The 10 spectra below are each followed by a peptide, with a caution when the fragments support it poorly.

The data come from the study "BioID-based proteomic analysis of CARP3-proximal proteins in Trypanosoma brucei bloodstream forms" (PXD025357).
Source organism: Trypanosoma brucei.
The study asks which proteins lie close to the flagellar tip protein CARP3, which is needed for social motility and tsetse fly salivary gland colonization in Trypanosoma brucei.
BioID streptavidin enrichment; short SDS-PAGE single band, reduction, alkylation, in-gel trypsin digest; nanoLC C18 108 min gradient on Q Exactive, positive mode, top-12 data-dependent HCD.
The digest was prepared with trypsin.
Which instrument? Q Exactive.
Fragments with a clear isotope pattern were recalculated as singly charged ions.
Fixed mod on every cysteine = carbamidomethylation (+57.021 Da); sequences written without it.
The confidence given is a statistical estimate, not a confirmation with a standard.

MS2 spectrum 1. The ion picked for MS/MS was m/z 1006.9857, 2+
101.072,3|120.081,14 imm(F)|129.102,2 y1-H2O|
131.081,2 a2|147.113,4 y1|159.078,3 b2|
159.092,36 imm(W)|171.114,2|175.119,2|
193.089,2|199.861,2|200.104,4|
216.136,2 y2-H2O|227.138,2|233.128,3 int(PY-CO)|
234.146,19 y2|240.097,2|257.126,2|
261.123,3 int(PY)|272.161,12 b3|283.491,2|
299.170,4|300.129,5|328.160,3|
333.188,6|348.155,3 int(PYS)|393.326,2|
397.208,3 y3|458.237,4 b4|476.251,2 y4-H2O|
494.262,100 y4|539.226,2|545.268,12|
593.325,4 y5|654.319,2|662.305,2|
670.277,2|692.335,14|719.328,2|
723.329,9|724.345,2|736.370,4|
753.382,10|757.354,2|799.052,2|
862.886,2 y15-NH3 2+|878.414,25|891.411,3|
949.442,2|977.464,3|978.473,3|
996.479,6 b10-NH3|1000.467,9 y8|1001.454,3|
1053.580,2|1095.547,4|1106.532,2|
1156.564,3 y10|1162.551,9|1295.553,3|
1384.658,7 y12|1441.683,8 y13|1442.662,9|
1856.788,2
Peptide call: SAIWNGPMGVFEMVPYSK - 99%
Intensity explained: 59%; Bonds covered: 12 of 17; Measured neutral mass: 2011.957 Da

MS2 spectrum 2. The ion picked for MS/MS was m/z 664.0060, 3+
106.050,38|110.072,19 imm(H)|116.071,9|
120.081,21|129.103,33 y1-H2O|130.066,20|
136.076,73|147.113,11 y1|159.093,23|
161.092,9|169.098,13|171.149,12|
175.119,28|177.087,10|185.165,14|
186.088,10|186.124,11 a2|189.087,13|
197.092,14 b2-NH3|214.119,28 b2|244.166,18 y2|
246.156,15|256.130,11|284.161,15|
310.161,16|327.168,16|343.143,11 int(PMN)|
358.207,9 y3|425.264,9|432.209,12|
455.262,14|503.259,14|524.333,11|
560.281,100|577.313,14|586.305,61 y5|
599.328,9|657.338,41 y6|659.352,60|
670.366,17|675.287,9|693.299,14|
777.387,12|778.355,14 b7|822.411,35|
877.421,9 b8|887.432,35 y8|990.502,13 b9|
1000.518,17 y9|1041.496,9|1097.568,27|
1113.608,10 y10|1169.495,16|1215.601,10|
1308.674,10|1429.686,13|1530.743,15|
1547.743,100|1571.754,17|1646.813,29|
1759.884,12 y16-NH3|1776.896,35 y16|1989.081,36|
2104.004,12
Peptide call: VNPESHNVLLTEAPMNPK - 99%
Intensity explained: 29%; Bonds covered: 10 of 17; Measured neutral mass: 1988.996 Da

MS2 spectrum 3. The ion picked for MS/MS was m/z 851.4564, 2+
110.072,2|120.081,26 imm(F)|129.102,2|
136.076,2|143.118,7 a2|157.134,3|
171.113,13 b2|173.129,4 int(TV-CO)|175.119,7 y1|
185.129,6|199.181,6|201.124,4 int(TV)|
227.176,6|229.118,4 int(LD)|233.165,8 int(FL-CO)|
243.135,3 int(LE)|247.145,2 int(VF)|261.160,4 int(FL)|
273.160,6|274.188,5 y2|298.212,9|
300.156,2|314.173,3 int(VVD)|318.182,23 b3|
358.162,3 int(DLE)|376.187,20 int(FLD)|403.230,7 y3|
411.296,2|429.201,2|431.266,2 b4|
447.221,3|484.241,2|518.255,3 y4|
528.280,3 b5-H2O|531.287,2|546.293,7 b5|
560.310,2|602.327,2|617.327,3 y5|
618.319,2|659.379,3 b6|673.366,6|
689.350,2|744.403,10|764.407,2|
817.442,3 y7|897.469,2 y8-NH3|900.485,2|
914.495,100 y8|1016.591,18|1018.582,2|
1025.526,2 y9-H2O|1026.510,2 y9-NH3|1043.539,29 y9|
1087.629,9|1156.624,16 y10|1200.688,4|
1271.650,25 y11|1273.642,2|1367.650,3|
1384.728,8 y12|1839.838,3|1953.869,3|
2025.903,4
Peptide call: AVFLDLEPTVVDEVR - 99%
Intensity explained: 73%; Bonds covered: 12 of 14; Species: Trypanosoma brucei; Measured neutral mass: 1700.898 Da

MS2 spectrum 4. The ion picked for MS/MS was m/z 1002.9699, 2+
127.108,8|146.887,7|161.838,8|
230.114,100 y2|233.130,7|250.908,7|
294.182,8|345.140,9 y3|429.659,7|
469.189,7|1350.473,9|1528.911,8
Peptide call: NNKGDIVNAIM(+15.99)ELTMDPN - 30% or NNKGDIVNAIMELTM(+15.99)DPN - 30%
These differ only in where the modification sits.
Measured neutral mass: 2003.925 Da

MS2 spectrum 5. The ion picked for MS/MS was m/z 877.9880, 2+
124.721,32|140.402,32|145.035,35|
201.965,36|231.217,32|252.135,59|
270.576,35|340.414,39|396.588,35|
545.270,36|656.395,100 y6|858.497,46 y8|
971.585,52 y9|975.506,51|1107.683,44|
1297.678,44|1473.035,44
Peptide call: QLPATSWLTTPIDIAK - 60%
Measured neutral mass: 1753.961 Da

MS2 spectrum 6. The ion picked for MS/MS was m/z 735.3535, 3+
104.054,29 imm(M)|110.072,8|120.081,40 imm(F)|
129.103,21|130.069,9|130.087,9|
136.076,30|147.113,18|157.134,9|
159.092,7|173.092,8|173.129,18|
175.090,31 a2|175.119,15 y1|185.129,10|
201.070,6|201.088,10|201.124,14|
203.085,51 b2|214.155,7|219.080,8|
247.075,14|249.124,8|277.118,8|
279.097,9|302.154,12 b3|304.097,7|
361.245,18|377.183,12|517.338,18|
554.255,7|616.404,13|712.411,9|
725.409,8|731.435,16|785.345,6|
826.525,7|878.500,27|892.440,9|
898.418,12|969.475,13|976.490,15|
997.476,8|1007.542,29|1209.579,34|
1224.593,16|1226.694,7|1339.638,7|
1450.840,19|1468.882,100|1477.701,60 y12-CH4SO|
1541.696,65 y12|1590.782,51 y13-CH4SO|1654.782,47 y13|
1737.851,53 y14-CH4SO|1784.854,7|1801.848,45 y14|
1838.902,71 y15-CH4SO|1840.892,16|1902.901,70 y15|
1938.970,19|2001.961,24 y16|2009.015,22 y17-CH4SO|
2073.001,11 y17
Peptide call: MAVTFIGNNTCIQEM(+15.99)FRR - 90%
Intensity explained: 50%; Bonds covered: 7 of 17; Species: Trypanosoma brucei; Measured neutral mass: 2203.039 Da

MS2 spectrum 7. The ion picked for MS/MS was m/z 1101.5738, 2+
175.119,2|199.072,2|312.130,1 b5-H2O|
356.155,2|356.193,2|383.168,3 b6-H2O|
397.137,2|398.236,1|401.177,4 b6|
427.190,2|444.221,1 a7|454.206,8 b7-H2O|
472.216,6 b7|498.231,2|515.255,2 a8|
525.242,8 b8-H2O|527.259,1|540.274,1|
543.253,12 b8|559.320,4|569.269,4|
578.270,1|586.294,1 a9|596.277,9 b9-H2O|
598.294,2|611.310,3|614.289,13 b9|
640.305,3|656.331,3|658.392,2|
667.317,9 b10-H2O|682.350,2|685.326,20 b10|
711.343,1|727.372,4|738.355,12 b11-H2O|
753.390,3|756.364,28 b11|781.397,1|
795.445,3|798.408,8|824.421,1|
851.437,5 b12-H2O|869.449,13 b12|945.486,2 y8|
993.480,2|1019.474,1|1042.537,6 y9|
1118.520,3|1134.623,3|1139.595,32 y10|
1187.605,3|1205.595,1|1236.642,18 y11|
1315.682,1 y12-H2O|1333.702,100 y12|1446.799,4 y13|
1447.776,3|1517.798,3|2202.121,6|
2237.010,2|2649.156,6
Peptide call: SGGGAAAAAAALPPPPPISEEKDK - 90%
Intensity explained: 77%; Bonds covered: 11 of 23; Species: Trypanosoma brucei; Measured neutral mass: 2201.133 Da

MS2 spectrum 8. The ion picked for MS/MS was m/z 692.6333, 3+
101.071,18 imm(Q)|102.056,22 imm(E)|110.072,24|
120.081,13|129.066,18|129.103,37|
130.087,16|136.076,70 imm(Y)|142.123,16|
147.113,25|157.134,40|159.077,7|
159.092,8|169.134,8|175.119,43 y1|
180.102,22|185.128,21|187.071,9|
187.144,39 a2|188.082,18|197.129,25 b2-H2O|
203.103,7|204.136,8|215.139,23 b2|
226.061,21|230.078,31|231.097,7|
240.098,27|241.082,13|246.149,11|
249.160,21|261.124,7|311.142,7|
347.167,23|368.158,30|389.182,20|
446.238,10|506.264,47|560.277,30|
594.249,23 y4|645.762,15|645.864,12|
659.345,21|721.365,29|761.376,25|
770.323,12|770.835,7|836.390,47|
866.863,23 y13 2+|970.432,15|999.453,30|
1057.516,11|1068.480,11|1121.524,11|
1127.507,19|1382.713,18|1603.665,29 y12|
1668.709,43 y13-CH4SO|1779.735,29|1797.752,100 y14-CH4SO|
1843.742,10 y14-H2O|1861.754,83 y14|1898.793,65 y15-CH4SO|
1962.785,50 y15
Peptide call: LTEEAERYDEM(+15.99)VQCMR - 90%
Intensity explained: 42%; Bonds covered: 6 of 15; Species: Trypanosoma brucei; Measured neutral mass: 2074.878 Da

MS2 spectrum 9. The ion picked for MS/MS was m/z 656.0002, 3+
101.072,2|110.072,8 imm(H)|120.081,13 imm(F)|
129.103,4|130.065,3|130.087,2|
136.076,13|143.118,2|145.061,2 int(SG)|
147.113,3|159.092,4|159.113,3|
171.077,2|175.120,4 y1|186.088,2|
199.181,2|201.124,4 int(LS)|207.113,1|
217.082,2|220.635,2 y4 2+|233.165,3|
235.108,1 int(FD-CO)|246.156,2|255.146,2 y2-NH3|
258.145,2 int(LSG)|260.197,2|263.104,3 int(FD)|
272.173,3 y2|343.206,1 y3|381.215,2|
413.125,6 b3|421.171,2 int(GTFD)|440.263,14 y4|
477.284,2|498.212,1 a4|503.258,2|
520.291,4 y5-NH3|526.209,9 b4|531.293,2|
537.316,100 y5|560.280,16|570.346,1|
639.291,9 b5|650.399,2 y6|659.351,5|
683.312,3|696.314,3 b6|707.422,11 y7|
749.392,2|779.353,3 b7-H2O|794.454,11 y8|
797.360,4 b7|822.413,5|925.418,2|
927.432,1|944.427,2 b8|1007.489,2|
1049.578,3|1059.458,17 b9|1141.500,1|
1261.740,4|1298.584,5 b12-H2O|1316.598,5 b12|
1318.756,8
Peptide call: DCHLLGTFDLSGIPPAPR - 99%
Intensity explained: 69%; Bonds covered: 15 of 17; Measured neutral mass: 1964.979 Da

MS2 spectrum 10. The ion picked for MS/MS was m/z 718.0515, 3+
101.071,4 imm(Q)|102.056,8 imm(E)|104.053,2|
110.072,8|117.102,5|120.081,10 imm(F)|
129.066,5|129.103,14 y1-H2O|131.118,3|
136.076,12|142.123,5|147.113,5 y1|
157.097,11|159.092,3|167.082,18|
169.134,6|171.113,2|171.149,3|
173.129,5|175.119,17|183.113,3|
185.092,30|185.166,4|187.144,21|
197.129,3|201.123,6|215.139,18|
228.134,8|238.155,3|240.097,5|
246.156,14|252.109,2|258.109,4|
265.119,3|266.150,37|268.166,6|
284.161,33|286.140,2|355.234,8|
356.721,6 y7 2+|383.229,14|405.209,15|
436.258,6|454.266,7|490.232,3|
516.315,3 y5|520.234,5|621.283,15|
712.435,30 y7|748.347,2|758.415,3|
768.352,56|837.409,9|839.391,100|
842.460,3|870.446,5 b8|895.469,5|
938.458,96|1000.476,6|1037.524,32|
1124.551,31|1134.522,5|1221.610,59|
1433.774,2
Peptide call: GFERPSPVQEEAIPVALQGK - 90%
Intensity explained: 10%; Bonds covered: 4 of 19; Species: Trypanosoma brucei; Measured neutral mass: 2151.133 Da